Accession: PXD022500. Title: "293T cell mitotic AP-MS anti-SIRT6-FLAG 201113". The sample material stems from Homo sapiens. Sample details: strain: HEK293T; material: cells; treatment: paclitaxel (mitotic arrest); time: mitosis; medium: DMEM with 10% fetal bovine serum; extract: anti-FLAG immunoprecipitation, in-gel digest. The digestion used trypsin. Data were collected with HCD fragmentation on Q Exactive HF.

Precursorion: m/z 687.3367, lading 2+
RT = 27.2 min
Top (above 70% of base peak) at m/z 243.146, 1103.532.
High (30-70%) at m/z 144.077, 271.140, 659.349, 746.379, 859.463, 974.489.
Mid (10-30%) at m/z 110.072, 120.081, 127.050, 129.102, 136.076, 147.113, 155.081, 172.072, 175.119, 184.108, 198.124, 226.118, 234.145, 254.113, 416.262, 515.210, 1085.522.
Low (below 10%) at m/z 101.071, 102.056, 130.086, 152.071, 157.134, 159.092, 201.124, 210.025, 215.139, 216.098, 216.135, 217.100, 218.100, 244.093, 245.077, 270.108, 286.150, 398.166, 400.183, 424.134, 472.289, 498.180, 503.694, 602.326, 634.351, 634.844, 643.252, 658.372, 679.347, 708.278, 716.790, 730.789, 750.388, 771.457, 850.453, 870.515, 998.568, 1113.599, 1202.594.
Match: (+57.02)-NVEDLSGGELQR, 75%; none of these, 25%
Neutral mass: 1372.659 Da
Fragment assignments:
243.146: a2
1103.532: y10
746.379: y7
974.489: y9
271.140: b2
859.463: y8
144.077: a1
659.349: y6
172.072: b1
175.119: y1
515.210: b4
254.113: b2-NH3
1085.522: y10-H2O
416.262: y3
101.071: Imm-Q
602.326: y5
244.093: internal GGE
400.183: b3
498.180: b4-NH3
286.150: y2-NH3
201.124: internal LS
102.056: Imm-E
1202.594: y11
245.077: internal ED